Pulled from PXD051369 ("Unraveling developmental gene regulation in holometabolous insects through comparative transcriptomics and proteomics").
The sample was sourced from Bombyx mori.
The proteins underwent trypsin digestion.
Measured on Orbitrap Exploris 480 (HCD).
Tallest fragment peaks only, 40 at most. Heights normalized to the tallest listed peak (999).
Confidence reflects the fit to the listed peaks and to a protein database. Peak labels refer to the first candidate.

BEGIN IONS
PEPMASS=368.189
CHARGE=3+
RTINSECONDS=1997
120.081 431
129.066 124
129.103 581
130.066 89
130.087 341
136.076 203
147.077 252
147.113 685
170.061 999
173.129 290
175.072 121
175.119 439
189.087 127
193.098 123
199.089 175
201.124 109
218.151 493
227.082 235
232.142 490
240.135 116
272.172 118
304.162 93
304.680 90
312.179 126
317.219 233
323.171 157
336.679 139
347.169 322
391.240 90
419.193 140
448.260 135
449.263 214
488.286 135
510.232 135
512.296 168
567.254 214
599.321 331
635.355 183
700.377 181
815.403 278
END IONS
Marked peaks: 175.12 is y1 | 312.18 is y2 | 512.30 is y4 | 700.38 is y6 | 815.40 is y7 | 175.07 is b2 | 147.08 is a2
Putative peptide: SSIDTSSIHR - confident, 99%
Mods: none; Calculated mass: 1101.5415 Da; Cleavages seen: 6 of 9; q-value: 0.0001; Taxon: Bombyx mori; Residues whose order the peaks leave open: T5-S6, S7-I8